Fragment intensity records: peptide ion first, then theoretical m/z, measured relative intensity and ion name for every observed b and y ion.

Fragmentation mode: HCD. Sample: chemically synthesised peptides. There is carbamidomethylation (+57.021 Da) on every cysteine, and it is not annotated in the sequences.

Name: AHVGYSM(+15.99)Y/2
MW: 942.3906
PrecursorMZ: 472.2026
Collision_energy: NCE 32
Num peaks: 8
182.081 53 y1+
209.103 100 b2+
308.172 44 b3+
329.117 7 y2+
365.193 24 b4+
528.257 27 b5+
615.289 32 b6+
762.324 9 b7+

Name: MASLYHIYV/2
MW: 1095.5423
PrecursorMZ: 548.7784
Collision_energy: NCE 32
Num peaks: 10
118.086 59 y1+
203.085 100 b2+
281.150 38 y2+
290.117 23 b3+
531.293 41 y4+
694.356 40 y5+
703.323 53 b6+
816.407 17 b7+
894.472 58 y7+
965.509 47 y8+

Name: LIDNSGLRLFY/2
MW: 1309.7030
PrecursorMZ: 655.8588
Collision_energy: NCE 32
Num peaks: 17
182.081 11 y1+
227.175 19 b2+
329.150 7 y2+
342.202 8 b3+
435.246 5 b8++
456.245 2 b4+
491.788 2 b9++
598.335 10 y4+
711.419 6 y5+
768.440 28 y6+
855.472 26 y7+
869.484 8 b8+
969.515 42 y8+
982.568 7 b9+
1084.542 100 y9+
1129.636 3 b10+
1197.626 8 y10+

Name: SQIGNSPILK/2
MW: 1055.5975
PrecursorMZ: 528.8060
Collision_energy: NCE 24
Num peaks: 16
147.113 7 y1+
216.098 100 b2+
260.197 4 y2+
329.182 17 b3+
386.203 2 b4+
421.261 5 y8++
470.334 6 y4+
485.290 2 y9++
500.246 1 b5+
557.366 6 y5+
587.278 1 b6+
671.409 8 y6+
728.430 78 y7+
797.415 1 b8+
841.514 94 y8+
910.499 2 b9+

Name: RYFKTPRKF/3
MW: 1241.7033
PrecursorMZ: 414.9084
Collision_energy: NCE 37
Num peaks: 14
166.086 5 y1+
274.171 10 y4++
294.181 9 y2+
320.172 28 b2+
348.695 13 b5++
450.282 6 y3+
462.277 1 y7++
467.240 33 b3+
475.272 4 b7++
539.319 2 b8++
547.335 100 y4+
595.335 42 b4+
648.383 22 y5+
776.478 3 y6+

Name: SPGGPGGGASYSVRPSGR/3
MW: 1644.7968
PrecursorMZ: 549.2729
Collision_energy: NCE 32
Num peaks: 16
175.119 2 y1+
185.092 10 b2+
242.114 9 b3+
299.135 11 b4+
416.225 4 y4+
461.249 1 y8++
504.765 3 y9++
540.283 3 y10++
568.794 10 y11++
597.305 20 y12++
625.815 39 y13++
674.342 82 y14++
702.853 45 y15++
731.363 100 y16++
736.350 4 b17++
779.890 4 y17++

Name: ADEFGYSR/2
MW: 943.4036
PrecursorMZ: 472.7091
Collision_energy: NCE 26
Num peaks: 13
175.119 3 y1+
187.071 47 b2+
241.622 1 y4++
262.151 19 y2+
315.156 3 y5++
316.114 31 b3+
379.677 2 y6++
425.214 12 y3+
463.182 3 b4+
482.236 100 y4+
629.304 81 y5+
758.347 46 y6+
873.374 13 y7+

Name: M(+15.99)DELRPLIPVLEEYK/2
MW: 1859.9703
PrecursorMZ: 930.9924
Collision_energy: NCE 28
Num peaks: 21
147.113 19 y1+
310.176 69 y2+
439.219 19 y3+
541.289 19 b9++
568.261 25 y4+
590.823 25 b10++
647.365 12 b11++
661.297 12 b5+
681.345 19 y5+
711.887 19 b12++
735.440 19 y12++
776.408 12 b13++
799.961 50 y13++
877.467 62 y7+
984.518 100 b8+
1180.639 31 b10+
1200.688 19 y10+
1293.724 19 b11+
1422.766 19 b12+
1551.809 38 b13+
1714.872 12 b14+

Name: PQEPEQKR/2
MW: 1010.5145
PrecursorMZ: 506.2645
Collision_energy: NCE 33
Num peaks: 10
175.119 14 y1+
226.119 51 b2+
303.214 3 y2+
329.188 6 y5++
355.161 35 b3+
431.272 6 y3+
457.738 4 y7++
657.368 100 y5+
786.410 66 y6+
914.469 37 y7+

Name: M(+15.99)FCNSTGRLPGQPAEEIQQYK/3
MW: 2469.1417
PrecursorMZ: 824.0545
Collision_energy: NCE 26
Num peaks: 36
147.113 6 y1+
295.111 33 b2+
310.176 13 y2+
438.235 9 y3+
455.142 33 b3+
485.697 18 b8++
542.239 18 b9++
553.280 76 y9++
566.293 11 y4+
569.185 9 b4+
590.766 5 b10++
619.276 9 b11++
656.217 6 b5+
679.377 8 y5+
683.306 29 b12++
694.346 27 y12++
731.832 2 b13++
750.888 2 y13++
767.350 5 b14++
808.420 13 y6+
828.939 4 y14++
857.450 26 y15++
907.973 37 y16++
937.463 20 y7+
951.489 39 y17++
970.387 7 b8+
1008.500 80 y8+
1080.994 8 b19++
1083.471 30 b9+
1088.526 88 y19++
1105.552 100 y9+
1162.060 12 y20++
1237.545 5 b11+
1290.632 7 y11+
1365.604 25 b12+
1387.685 15 y12+

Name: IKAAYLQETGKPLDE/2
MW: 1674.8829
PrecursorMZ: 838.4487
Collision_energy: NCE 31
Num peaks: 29
148.060 2 y1+
242.186 36 b2+
263.087 10 y2+
313.223 21 b3+
376.171 5 y3+
380.198 1 y7++
384.261 11 b4+
473.224 100 y4+
547.324 28 b5+
601.319 10 y5+
602.340 4 b11++
650.867 6 b12++
658.341 21 y6+
660.408 21 b6+
707.409 9 b13++
759.388 22 y7+
764.922 16 b14++
781.907 25 y14++
788.466 12 b7+
888.431 17 y8+
917.509 11 b8+
1016.490 18 y9+
1018.557 8 b9+
1075.578 5 b10+
1129.573 26 y10+
1203.673 26 b11+
1292.637 19 y11+
1363.674 15 y12+
1434.711 29 y13+

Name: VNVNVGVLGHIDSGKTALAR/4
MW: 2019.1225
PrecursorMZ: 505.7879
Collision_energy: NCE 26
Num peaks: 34
175.119 2 y1+
214.119 82 b2+
266.166 2 y5++
313.187 12 b3+
359.240 4 y3+
390.219 2 y11+++
402.240 17 y8++
409.226 2 y12+++
427.230 7 b4+
430.277 5 y4+
446.921 13 y13+++
459.754 3 y9++
479.944 4 y14+++
497.276 5 b15+++
498.951 41 y15+++
516.296 6 y10++
526.298 3 b5+
531.325 9 y5+
531.974 24 y16+++
569.988 25 y17+++
583.320 3 b6+
584.825 8 y11++
603.011 37 y18+++
613.336 38 y12++
641.025 16 y19+++
669.878 44 y13++
682.388 2 b7+
719.412 13 y14++
747.923 100 y15++
797.457 29 y16++
803.473 4 y8+
854.479 33 y17++
918.500 4 y9+
1031.584 3 y10+

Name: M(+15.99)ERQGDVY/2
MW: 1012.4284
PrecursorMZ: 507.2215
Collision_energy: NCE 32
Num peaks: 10
182.081 42 y1+
281.150 4 y2+
367.150 20 b6++
433.186 2 b3+
561.245 2 b4+
618.266 3 b5+
733.293 100 b6+
737.358 3 y6+
832.362 21 b7+
866.400 1 y7+